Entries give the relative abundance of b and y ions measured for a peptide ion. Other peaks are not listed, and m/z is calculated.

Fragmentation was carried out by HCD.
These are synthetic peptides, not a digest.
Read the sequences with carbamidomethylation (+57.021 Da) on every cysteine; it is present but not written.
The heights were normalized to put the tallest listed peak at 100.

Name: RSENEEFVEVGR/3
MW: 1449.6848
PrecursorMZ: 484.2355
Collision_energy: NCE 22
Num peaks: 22
175.1190 2 y1
230.6293 2 y4^2
232.1404 14 y2
244.1404 1 b2
280.1635 22 y5^2
308.6379 9 b5^2
331.2088 32 y3
353.6978 18 y6^2
373.1592 16 b6^2
446.6934 14 b7^2
460.2514 100 y4
487.2259 17 b4
496.2276 7 b8^2
559.3198 60 y5
560.7489 3 b9^2
616.2686 32 b5
706.3882 38 y6
745.3111 58 b6
835.4308 4 y7
892.3795 33 b7
991.4479 4 b8
1120.4906 1 b9

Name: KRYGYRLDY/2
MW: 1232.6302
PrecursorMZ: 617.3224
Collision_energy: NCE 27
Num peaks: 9
182.0812 3 y1
285.2033 5 b2
297.1081 2 y2
412.7299 9 b6^2
469.2720 2 b7^2
526.7855 100 b8^2
553.2749 8 y8^2
786.3781 4 y6
949.4414 14 y7

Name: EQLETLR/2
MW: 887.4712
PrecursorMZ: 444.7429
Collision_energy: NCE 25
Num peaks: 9
175.1190 15 y1
258.1085 17 b2
288.2030 19 y2
316.1923 18 y5^2
380.2216 2 y6^2
389.2507 79 y3
518.2933 82 y4
631.3774 100 y5
759.4359 1 y6